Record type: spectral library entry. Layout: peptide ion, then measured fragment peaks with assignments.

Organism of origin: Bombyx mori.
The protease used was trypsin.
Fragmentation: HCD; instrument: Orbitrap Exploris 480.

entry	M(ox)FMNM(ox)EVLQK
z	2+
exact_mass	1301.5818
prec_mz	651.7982
          MZ    Intensity        label
     267.117          100           a2
     203.118           50
     147.113           44           y1
     295.112           42           b2
     388.256           39           y3
     258.146           33       y2-NH3
     877.447           30           y7
    1008.488           29           y8
     944.490           29     y8-CH4SO
    1112.597           26
     275.172           23           y2
     813.449           23     y7-CH4SO
     426.149           21           b3
     257.161           21       y2-H2O
     487.325           16           y4
     362.154           15     b3-CH4SO
     375.167           15
     260.197           14
     616.368           14           y5
     231.113           14     b2-CH4SO
     242.151           14  internal LQ
     490.197           14 internal NM(ox)EV
     393.178           11
     391.128           11 internal NM(ox)E
     478.267           11
     158.097           10
     763.407           10           y6
    1165.543            9
    1101.542            9
     699.407            9     y6-CH4SO
     175.087            9
     240.136            9
     262.086            8 internal NM(ox)
     851.344            8     b7-CH4SO
    1091.556            8     y9-CH4SO
     365.183            7
     522.171            7 internal MNM(ox)E
     583.274            7
     816.273            7           b6
     246.112            7
     261.157            7
     619.802            7    p-CH4SO++
     587.802            7
     634.368            7
     506.263            7
     621.239            7
    1155.554            7           y9
     289.101            6
     860.421            6       y7-NH3
     752.275            6     b6-CH4SO
     635.296            6
     175.119            6
     376.154            6 internal M(ox)EV
     407.272            6
     347.173            6
     136.076            6
     796.426            6
     226.119            5
     488.251            5
     551.270            5
     753.396            5
     277.085            5 internal M(ox)E
     186.092            5
     603.284            5
$$$$
Chance of being right: 0.99

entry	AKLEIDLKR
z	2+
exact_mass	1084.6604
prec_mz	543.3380
          MZ    Intensity        label
     129.103          100
     235.108           78
     886.538           74           y7
     823.327           50
     773.454           39           y6
     175.119           29           y1
     120.081           27
     621.268           24
     200.140           22           b2
     644.411           20           y5
     300.120           19
     157.097           16
     736.295           16
     435.203           15
     674.349           15
     416.299           12           y3
     902.461           11
     507.821           10         y8++
     263.103           10
     175.088            9
     531.327            9           y4
     185.092            8
     147.113            8
     550.229            8
     313.225            8           b3
     295.213            7       b3-H2O
     270.182            7
     167.082            6
     475.253            6
     373.228            6
     787.432            6
     136.076            6
     404.215            5
     333.177            5
     217.099            5
     139.087            5
     443.773            4         y7++
     603.313            4
     130.087            4
     226.120            4
     183.113            4       b2-NH3
     262.139            3
     586.286            3
     130.065            3
     372.226            3
     243.134            3
     215.139            3
     190.086            3
     271.142            3
     869.522            3
     203.066            3
     973.501            3
     197.165            3
     155.118            3
     805.320            3
     201.124            3
     200.105            3
     413.204            3
     158.092            3       y1-NH3
     755.444            2       y6-H2O
     244.167            2
     287.137            2
     389.134            2
     300.157            2
$$$$
Chance of being right: 0.99